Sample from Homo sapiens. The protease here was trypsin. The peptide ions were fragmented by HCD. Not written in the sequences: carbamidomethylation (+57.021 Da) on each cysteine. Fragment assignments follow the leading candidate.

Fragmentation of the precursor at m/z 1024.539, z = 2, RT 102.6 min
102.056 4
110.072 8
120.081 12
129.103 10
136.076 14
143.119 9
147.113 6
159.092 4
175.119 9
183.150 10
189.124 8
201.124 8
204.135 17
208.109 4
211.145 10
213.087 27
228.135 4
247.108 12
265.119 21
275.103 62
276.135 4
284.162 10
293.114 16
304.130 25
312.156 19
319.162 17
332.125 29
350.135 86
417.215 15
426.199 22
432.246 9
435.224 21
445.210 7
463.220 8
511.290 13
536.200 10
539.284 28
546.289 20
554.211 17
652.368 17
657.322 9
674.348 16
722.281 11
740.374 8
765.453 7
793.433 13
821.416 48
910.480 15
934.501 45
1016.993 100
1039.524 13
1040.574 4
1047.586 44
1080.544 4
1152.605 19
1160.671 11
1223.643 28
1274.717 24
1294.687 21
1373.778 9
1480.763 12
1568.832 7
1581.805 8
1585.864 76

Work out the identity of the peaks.
350.135 b3; 1585.864 y14; 275.103 b2-H2O; 821.416 y7; 934.501 y8; 1047.586 y9; 332.125 b3-H2O; 539.284 internal-PDVNI; 213.087 internal-PD; 1274.717 y11; 426.199 internal-PDVN; 435.224 a4; 265.119 a2; 546.289 y5; 312.156 internal-PDV; 319.162 y3; 204.135 y2; 652.368 internal-PDVNIL; 293.114 b2; 674.348 y6; 136.076 imm Y; 793.433 y14++; 120.081 imm F; 1160.671 y10; 129.103 y1-H2O; 183.150 internal-LP-CO; 211.145 internal-LP; 657.322 y6-NH3; 1373.778 y12; 432.246 y4; 463.220 b4; 1568.832 y14-NH3; 445.210 b4-H2O; 147.113 y1; 102.056 a1; 228.135 internal-NI; 276.135 internal-FQ

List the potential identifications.
EYGLPDVNILLFQNIDGK, confident

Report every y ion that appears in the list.
y1, y2, y3, y4, y5, y6, y7, y8, y9, y10, y11, y12 and y14.

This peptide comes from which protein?
Transcriptional regulator ERG (ERG, P11308), residues 149 to 166.

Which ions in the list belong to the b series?
b2, b3 and b4.